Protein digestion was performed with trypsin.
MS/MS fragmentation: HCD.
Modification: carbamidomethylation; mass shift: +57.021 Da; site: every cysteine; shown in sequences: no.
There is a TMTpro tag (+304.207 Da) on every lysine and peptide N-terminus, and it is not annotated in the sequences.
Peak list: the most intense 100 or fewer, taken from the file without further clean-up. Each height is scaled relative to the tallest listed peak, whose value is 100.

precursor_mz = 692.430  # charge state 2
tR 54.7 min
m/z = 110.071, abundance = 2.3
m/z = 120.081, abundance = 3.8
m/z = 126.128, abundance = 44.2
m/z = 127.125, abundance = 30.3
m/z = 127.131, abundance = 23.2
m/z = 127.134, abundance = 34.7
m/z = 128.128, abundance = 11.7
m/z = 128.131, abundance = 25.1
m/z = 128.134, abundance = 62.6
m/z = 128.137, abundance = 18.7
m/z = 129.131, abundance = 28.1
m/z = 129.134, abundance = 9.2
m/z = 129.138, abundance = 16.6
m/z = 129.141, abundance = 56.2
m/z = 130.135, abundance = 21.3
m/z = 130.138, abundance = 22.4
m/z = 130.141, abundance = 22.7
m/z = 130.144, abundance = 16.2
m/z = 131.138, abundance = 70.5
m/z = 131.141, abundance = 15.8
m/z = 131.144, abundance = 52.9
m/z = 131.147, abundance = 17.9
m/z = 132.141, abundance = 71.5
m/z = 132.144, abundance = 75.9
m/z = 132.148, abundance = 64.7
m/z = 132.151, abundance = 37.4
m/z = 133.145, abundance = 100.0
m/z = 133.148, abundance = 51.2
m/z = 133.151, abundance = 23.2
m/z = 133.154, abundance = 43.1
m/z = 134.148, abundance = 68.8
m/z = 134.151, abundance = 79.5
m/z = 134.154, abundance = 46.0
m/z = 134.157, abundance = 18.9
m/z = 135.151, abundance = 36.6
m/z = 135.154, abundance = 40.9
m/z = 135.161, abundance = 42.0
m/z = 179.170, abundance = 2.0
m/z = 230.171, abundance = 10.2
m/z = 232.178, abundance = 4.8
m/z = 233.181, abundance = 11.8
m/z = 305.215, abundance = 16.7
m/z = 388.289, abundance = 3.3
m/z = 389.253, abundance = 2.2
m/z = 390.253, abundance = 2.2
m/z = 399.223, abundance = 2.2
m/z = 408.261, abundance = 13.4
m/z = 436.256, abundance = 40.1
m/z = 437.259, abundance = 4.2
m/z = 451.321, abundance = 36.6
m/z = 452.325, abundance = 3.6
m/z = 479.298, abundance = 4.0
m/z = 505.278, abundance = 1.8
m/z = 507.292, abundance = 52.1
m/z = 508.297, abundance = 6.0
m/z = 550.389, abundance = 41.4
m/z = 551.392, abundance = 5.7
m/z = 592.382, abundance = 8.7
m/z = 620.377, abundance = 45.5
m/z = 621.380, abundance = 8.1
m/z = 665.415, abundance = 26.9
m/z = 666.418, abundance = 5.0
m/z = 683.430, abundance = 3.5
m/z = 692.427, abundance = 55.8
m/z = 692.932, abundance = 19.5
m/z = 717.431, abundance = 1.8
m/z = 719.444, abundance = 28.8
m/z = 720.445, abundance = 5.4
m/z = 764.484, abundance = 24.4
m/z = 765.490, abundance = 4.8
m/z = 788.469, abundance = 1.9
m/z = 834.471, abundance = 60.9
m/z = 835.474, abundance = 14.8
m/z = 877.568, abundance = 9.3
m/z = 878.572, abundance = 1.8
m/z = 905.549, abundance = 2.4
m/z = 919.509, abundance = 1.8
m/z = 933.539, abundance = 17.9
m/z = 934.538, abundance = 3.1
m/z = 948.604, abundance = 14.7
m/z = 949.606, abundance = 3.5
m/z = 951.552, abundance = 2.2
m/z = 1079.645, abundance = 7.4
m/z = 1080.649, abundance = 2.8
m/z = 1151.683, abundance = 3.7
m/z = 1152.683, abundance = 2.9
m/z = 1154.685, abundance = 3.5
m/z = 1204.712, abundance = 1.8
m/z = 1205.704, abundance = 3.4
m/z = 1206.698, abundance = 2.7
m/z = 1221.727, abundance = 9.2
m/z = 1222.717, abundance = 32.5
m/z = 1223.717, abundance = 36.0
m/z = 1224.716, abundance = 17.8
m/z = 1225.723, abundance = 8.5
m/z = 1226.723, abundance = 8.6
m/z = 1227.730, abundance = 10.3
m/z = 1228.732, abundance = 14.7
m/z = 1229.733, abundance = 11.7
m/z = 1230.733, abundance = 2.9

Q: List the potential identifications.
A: MAIVDVK (prob. 99%)

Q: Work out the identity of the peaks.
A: {"126.128": "reporter", "127.125": "reporter", "127.131": "reporter", "127.134": "reporter", "128.128": "reporter", "128.131": "reporter", "128.134": "reporter", "128.137": "reporter", "129.131": "reporter", "129.134": "reporter", "129.138": "reporter", "129.141": "reporter", "130.135": "reporter", "130.138": "reporter", "130.141": "reporter", "130.144": "reporter", "131.138": "reporter", "131.141": "reporter", "131.144": "reporter", "131.147": "reporter", "132.141": "reporter", "132.144": "reporter", "132.148": "reporter", "132.151": "reporter", "133.145": "reporter", "133.148": "reporter", "133.151": "reporter", "133.154": "reporter", "134.148": "reporter", "134.151": "reporter", "134.154": "reporter", "134.157": "reporter", "135.151": "reporter", "135.154": "reporter", "135.161": "reporter", "305.215": "intact tag", "399.223": "int(AIVD)", "408.261": "a1", "436.256": "b1", "437.259": "b1 M+1", "451.321": "y1", "452.325": "y1 M+1", "479.298": "a2", "507.292": "b2", "508.297": "b2 M+1", "550.389": "y2", "551.392": "y2 M+1", "592.382": "a3", "620.377": "b3", "621.380": "b3 M+1", "665.415": "y3", "666.418": "y3 M+1", "683.430": "prec-H2O++", "692.427": "prec++", "692.932": "prec++ M+1", "719.444": "b4", "720.445": "b4 M+1", "764.484": "y4", "765.490": "y4 M+1", "834.471": "b5", "835.474": "b5 M+1", "877.568": "y5", "878.572": "y5 M+1", "905.549": "a6", "933.539": "b6", "934.538": "b6 M+1", "948.604": "y6", "949.606": "y6 M+1"}

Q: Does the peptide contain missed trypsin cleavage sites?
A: No missed sites.

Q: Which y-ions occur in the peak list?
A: y1, y2, y3, y4, y5 and y6.

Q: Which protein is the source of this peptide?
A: Alpha-2-macroglobulin (A2M, P01023), residues 1378 to 1384; it is shared, with other genes numbering 1.